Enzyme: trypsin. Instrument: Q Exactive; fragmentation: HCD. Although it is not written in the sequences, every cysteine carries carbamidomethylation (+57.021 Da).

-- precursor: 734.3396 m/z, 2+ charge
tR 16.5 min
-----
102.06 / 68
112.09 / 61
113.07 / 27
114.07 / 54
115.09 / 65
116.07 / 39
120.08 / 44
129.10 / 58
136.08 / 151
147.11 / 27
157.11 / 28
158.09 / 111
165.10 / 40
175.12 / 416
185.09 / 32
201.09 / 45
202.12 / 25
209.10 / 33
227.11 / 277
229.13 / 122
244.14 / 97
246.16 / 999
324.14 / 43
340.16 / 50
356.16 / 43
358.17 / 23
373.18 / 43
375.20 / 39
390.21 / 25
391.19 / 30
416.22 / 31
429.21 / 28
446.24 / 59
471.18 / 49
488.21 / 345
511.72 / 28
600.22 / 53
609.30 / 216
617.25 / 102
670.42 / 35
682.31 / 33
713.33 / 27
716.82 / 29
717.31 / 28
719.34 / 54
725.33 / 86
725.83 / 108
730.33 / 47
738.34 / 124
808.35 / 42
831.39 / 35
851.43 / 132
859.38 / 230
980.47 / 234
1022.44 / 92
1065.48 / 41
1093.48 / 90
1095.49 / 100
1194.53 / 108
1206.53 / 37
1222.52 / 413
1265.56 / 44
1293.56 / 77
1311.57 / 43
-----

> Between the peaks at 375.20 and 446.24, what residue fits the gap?
Spacing 71.04 -> alanine (A), residue mass 71.04.

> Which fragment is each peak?
- E immonium, 102.06
- R-NH3 immonium, 112.09
- Y immonium, 136.08
- y1-H2O, 157.11
- y1-NH3, 158.09
- y1, 175.12
- int AQ[Deamidated], 201.09
- b2-NH3, 227.11
- y2-NH3, 229.13
- b2, 244.14
- y2, 246.16
- b3-NH3, 356.16
- y3-NH3, 358.17
- b3, 373.18
- y3, 375.20
- y4-NH3, 429.21
- y4, 446.24
- b4-NH3, 471.18
- b4, 488.21
- b8^2, 511.72
- b5-NH3, 600.22
- y5, 609.30
- b5, 617.25
- y11-NH3^2, 682.31
- precursor-H2O^2, 725.33
- precursor-NH3^2, 725.83
- b6, 730.33
- y6, 738.34
- a7, 831.39
- y7, 851.43
- b7, 859.38
- y8, 980.47
- b8, 1022.44
- a9, 1065.48
- b9, 1093.48
- y9, 1095.49
- a10, 1194.53
- y10-H2O, 1206.53
- b10, 1222.52
- a11, 1265.56
- b11, 1293.56

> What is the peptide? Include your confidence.
SREDEIEYAQ[Deamidated]AR
P(correct): 99%